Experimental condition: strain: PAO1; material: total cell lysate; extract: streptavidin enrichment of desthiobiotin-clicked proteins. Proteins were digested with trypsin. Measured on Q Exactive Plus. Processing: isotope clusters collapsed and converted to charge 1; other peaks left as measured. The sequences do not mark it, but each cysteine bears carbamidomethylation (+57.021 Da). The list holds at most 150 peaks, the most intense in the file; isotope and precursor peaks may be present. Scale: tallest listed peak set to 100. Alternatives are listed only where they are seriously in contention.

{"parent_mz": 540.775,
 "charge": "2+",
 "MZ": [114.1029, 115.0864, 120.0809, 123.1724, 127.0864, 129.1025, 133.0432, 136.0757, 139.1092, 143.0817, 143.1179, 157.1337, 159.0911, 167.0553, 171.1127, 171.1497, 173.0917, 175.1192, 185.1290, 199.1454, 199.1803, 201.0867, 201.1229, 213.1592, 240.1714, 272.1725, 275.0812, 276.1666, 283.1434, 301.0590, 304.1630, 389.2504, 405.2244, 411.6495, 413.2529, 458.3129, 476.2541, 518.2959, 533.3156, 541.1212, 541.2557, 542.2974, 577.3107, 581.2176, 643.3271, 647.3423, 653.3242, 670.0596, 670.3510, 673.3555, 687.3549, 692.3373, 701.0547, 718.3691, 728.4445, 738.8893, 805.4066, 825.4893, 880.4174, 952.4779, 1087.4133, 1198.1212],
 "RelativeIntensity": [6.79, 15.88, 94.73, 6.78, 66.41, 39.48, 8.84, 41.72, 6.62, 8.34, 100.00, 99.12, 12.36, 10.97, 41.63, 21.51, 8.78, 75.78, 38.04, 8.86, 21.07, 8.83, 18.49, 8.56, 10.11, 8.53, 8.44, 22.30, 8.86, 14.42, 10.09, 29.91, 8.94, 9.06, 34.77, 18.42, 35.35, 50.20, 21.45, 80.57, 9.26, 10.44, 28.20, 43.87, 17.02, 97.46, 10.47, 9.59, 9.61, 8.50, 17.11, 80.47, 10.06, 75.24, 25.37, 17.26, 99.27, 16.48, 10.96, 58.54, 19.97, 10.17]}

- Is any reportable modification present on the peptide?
  The answer is no.

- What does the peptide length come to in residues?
  Length: 9 residues.

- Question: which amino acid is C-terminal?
  Arginine [R].

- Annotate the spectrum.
  F immonium	120.0809
y1	175.1192
y2	276.1666
y3	389.2504
y4	518.2959
y5	647.3423
y6	718.3691
y7	805.4066
y8	952.4779

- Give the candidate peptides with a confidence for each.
  QFSAEELTR, 0.90

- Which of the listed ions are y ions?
  y1, y2, y3, y4, y5, y6, y7 and y8.

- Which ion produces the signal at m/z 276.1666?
  The peak at m/z 276.1666 is the ion y2, which here means the last 2 residues (TR), charge 1+.